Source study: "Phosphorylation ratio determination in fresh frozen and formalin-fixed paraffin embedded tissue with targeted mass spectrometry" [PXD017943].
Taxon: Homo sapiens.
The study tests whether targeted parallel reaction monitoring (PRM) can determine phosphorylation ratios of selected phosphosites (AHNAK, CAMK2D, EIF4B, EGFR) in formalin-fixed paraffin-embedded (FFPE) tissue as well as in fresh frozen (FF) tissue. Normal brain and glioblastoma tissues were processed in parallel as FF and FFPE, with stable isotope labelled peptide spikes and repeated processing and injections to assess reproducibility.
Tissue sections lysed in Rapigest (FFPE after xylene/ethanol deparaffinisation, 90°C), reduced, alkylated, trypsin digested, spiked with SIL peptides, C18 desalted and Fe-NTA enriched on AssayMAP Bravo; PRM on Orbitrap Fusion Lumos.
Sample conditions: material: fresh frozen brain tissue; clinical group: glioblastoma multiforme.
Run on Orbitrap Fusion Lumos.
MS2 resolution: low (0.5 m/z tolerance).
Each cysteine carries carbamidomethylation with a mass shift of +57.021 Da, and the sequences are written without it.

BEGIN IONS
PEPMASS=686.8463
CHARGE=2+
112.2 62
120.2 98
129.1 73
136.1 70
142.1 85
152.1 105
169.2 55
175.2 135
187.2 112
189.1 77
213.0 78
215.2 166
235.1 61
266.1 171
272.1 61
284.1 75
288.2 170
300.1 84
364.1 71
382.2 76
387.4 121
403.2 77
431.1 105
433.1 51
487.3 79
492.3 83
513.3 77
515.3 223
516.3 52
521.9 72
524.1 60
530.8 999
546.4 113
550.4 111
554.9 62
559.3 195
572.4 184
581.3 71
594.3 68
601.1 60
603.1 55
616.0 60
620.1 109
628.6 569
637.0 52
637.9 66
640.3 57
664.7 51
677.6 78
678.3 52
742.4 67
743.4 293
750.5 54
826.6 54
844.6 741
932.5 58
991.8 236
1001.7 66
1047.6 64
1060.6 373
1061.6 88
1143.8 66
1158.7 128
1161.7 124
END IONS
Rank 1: LTS[Phospho]FTDLQVIR
Estimated probability: 0.99
Lower-ranked matches: none close
Formula: C58H98N15O21P; Precursor mass error: -1.4 ppm; Cleavages seen: 9 of 10; Protein's organism: Homo sapiens; Measured neutral mass: 1371.678 Da; Order not shown by the fragments: L1-T2
Annotation: 175.2 = y1, 288.2 = y2, 387.4 = y3, 515.3 = y4, 628.6 = y5, 743.4 = y6, 844.6 = y7, 991.8 = y8, 1158.7 = y9, 215.2 = b2, 382.2 = b3, 826.6 = y7-H2O, 1060.6 = y9-H3PO4, 530.8 = y9-H3PO4²⁺, 1161.7 = y10-H3PO4, 284.1 = b3-H3PO4, 364.1 = b3-H2O, 431.1 = b4-H3PO4, 187.2 = a2, 120.2 = imm(F), 516.3 = y4 isotope, 1061.6 = y9-H3PO4 isotope